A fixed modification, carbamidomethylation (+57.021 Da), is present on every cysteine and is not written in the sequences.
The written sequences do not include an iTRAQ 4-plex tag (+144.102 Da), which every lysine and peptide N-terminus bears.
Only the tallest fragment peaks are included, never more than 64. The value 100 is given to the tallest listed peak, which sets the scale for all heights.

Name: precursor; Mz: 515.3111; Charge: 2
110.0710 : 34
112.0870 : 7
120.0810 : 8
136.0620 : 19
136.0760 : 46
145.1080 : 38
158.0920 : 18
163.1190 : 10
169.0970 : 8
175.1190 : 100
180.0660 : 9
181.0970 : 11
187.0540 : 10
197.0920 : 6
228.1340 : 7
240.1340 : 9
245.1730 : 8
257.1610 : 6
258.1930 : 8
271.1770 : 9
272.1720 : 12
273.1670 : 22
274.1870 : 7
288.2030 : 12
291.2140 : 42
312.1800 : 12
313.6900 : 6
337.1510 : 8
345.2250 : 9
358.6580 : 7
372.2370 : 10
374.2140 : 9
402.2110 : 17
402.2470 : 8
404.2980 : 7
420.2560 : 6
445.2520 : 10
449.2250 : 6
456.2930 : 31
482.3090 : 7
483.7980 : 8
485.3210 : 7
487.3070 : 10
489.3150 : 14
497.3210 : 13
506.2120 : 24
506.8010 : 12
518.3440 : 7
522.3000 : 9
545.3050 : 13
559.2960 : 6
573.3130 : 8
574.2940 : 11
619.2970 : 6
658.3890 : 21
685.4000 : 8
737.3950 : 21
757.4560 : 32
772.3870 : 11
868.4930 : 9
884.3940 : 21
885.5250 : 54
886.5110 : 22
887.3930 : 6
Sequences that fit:
  QVIAEAVR: 0.99
PTMs: only the fixed ones | Theoretical neutral mass: 1028.6100 Da | Precursor mass error: -2.3 ppm | Share of listed intensity explained: 33% | Source protein: T-complex protein 1 subunit eta (Cct7, P80313) | Location: 30-37 | Taxon: Mus musculus | Measured neutral mass: 1028.608 Da | Termini: one end was not made by the enzyme | Stretches of unproven order: A4-E5
Labelled peaks:
m/z 112.0870: imm. R-NH3
m/z 145.1080: cleaved tag
m/z 158.0920: y(1)-NH3+
m/z 175.1190: y(1)+
m/z 245.1730: a(1)+
m/z 257.1610: y(2)-NH3+
m/z 273.1670: b(1)+
m/z 274.1870: y(2)+
m/z 345.2250: y(3)+
m/z 372.2370: b(2)+
m/z 485.3210: b(3)+
m/z 506.8010: p-NH3++
m/z 545.3050: y(5)+
m/z 658.3890: y(6)+
m/z 685.4000: b(5)+
m/z 757.4560: y(7)+

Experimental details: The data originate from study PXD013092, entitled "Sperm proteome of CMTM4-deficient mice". The sample under study is from Mus musculus. Sample conditions: material: sperm; itraq mix: Cmtm4 knockout and wild type. The proteins had been digested by trypsin. Instrument | Q Exactive.